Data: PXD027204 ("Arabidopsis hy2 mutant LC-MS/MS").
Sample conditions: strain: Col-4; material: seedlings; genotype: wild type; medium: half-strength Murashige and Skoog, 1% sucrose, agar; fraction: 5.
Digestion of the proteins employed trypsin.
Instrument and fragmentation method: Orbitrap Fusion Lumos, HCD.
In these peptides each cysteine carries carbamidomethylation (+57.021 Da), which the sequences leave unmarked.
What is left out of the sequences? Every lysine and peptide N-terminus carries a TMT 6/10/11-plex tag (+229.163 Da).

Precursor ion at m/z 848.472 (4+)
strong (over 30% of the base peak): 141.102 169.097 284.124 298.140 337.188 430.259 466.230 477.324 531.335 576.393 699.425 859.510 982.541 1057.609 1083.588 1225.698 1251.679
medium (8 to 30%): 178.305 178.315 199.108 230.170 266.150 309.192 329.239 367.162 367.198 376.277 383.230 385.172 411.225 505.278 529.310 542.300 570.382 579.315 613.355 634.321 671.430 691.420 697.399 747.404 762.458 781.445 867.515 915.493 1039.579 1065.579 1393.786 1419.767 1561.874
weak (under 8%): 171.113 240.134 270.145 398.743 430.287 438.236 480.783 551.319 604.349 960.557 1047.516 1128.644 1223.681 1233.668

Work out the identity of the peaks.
[(376.28, "y1"), (477.32, "y2"), (576.39, "y3"), (691.42, "y4"), (762.46, "y5"), (859.51, "y6"), (430.26, "y6++"), (960.56, "y7"), (480.78, "y7++"), (1057.61, "y8"), (529.31, "y8++"), (1128.64, "y9"), (1225.70, "y10"), (613.36, "y10++"), (1393.79, "y12"), (697.40, "y12++"), (1561.87, "y14"), (781.45, "y14++"), (329.24, "b1"), (430.29, "b2"), (531.34, "b3"), (699.43, "b5"), (867.52, "b7"), (982.54, "b8"), (1083.59, "b9"), (1251.68, "b11"), (1419.77, "b13"), (604.35, "y10-H2O++"), (1065.58, "b9-H2O"), (1233.67, "b11-H2O"), (671.43, "a5"), (1223.68, "a11"), (141.10, "internal PA-CO"), (169.10, "internal PA"), (171.11, "internal TP-CO"), (199.11, "internal TP"), (240.13, "internal APA"), (266.15, "internal PAP"), (270.15, "internal TPA"), (284.12, "internal PAD"), (298.14, "internal PAE"), (337.19, "internal PAPA"), (367.20, "internal TPAP"), (385.17, "internal PADT"), (411.23, "internal PAEI"), (466.23, "internal PAPAE"), (505.28, "internal PAPAPA"), (579.32, "internal PAPAEI"), (230.17, "cleaved tag")]

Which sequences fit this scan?
VTTPAPADTPAPAPAEIPAPAPAPTPADVTK - 0.99